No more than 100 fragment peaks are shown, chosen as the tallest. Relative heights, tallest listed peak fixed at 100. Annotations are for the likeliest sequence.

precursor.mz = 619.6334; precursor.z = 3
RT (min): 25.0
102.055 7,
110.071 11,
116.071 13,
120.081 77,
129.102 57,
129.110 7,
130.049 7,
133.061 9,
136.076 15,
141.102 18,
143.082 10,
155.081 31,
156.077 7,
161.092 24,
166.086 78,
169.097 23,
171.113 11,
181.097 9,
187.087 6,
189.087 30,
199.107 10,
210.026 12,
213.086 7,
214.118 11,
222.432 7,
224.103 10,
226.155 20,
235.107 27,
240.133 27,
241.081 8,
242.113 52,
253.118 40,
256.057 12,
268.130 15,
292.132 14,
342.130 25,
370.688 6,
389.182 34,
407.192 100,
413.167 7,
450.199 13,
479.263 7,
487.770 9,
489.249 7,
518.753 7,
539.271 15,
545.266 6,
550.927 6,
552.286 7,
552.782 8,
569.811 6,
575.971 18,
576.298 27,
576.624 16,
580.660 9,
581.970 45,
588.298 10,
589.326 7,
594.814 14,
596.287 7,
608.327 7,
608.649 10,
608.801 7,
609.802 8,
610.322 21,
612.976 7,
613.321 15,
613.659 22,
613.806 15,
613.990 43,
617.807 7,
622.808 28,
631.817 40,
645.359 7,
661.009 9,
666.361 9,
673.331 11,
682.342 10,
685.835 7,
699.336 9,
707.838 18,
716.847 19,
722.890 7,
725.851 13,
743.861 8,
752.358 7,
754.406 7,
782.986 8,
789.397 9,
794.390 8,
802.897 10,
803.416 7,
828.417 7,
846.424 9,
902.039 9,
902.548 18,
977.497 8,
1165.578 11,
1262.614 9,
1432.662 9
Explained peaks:
| m/z | ion |
|---|---|
| 166.086 | y1+ +F |
| 253.118 | y2+ +S |
| 407.192 | y4+ +PG |
| 189.087 | b2+ +ST |
| 1165.578 | b12+ |
| 1262.614 | b13+ +P |
| 631.817 | b13++ |
| 682.342 | b14++ +T |
| 725.851 | b15++ +S |
| 802.897 | b17++ +PG |
| 846.424 | b18++ +S |
| 235.107 | y2-H2O+ |
| 292.132 | y3-H2O+ |
| 389.182 | y4-H2O+ |
| 268.130 | b3-H2O+ |
| 199.107 | b4-NH3++ |
| 622.808 | b13-H2O++ |
| 673.331 | b14-H2O++ |
| 716.847 | b15-H2O++ |
| 794.390 | b17-NH3++ |
| 161.092 | a2+ |
| 224.103 | int SPG-H2O |
| 242.113 | int SPG |
| 120.081 | F immonium |
Call: STPKSTKSSSSSPTSPGSF (0.90)
Modifications: none
Molecular formula: C77H125N21O32
Bonds covered: 7 of 18
From protein: Serine/threonine-protein kinase DCLK2 (DCLK2, Q8N568)
Location: 330-348

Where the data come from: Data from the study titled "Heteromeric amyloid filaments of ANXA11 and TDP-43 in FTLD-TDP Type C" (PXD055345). The sample derives from Homo sapiens. Conditions of this sample: material: prefrontal cortex, sarkosyl-insoluble filament extract; clinical group: FTLD-TDP type C; extract: sarkosyl-insoluble, chymotrypsin digest; fraction: 3. The protease here was chymotrypsin. Spectra from Q Exactive Plus, fragmentation method HCD.